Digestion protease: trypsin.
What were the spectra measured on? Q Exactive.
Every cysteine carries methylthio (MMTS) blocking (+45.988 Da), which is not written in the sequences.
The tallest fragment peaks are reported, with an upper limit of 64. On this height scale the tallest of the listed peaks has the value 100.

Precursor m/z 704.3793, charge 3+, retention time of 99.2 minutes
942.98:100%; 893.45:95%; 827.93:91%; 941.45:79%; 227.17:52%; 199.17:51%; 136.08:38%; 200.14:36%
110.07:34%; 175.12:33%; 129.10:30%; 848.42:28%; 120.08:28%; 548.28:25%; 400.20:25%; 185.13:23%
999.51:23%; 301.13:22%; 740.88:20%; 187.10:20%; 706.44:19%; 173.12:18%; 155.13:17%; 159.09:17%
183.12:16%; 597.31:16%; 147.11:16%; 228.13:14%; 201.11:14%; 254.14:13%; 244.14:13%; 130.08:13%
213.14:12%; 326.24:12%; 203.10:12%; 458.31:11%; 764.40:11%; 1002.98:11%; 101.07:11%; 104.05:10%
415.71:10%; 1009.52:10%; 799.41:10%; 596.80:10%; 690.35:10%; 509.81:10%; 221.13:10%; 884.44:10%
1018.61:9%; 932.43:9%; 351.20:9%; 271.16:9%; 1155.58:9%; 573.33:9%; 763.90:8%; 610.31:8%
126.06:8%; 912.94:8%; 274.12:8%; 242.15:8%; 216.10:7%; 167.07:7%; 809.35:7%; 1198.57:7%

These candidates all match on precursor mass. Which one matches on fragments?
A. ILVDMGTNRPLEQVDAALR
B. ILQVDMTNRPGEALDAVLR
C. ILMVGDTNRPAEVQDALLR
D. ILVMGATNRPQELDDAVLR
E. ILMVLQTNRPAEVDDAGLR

The answer is D.

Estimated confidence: almost certain
What each peak is: y1 175.12, y4 458.31, y5 573.33, y10 1155.58, y13^2 763.90, y14^2 799.41, y15^2 827.93, y16^2 893.45, y17^2 942.98, y18^2 999.51, b2 227.17, b3 326.24, y16-18^2 884.44, immonium Q 101.07, immonium M 104.05, y13^2 isotope 764.40